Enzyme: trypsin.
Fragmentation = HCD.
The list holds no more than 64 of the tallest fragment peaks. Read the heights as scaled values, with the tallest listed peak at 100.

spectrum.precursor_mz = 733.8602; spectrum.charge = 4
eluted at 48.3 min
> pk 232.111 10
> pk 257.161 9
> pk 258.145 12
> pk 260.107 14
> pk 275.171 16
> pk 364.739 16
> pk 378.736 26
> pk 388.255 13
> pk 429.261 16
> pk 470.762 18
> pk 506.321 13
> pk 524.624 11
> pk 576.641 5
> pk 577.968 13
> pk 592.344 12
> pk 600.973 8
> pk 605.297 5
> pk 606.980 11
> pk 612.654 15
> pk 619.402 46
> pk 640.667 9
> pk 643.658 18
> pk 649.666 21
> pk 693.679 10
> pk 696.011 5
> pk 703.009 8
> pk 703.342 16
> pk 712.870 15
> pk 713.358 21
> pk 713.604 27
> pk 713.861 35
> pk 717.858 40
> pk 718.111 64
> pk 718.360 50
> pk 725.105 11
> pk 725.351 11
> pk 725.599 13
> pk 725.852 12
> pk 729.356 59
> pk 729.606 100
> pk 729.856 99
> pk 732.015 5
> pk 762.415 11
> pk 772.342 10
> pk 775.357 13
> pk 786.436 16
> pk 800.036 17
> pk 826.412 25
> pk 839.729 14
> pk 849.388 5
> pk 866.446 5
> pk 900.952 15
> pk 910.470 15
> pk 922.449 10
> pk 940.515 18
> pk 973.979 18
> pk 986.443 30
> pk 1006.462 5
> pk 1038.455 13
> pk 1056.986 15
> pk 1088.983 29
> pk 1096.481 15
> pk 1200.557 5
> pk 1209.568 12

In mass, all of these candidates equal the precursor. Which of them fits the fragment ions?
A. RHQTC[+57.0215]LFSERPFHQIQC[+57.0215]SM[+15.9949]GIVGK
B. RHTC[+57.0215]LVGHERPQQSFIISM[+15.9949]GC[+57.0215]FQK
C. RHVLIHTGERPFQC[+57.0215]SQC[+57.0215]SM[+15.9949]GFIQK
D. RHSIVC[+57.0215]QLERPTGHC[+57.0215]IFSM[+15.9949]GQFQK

It's C: RHVLIHTGERPFQC[+57.0215]SQC[+57.0215]SM[+15.9949]GFIQK. Matched b and y ions by option: 1 for A, 4 for B, 21 for C and 1 for D.

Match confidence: very high
Identified fragments:
m/z 257.16: y2-H2O
m/z 258.15: y2-NH3
m/z 275.17: y2
m/z 378.74: b6²⁺
m/z 388.26: y3
m/z 429.26: b7²⁺
m/z 506.32: b4
m/z 524.62: b13³⁺
m/z 577.97: b14³⁺
m/z 592.34: y5
m/z 606.98: b15³⁺
m/z 619.40: b5
m/z 649.67: b16³⁺
m/z 703.01: b17³⁺
m/z 703.34: b17³⁺ iso1
m/z 717.86: prec-CH4SO⁴⁺
m/z 718.11: prec-CH4SO⁴⁺ iso1
m/z 718.36: prec-CH4SO⁴⁺ iso2
m/z 729.36: prec-H2O⁴⁺
m/z 729.61: prec-NH3⁴⁺
m/z 729.86: prec-NH3⁴⁺ iso1
m/z 732.02: b18³⁺
m/z 762.42: y7-CH4SO
m/z 786.44: b13²⁺
m/z 800.04: b20³⁺
m/z 826.41: y7
m/z 866.45: b14²⁺
m/z 900.95: b15-H2O²⁺
m/z 922.45: y8-CH4SO
m/z 973.98: b16²⁺
m/z 986.44: y8
m/z 1006.46: y17-CH4SO²⁺
m/z 1038.46: y17²⁺
m/z 1056.99: y18-CH4SO²⁺
m/z 1088.98: y18²⁺
m/z 1096.48: y9-H2O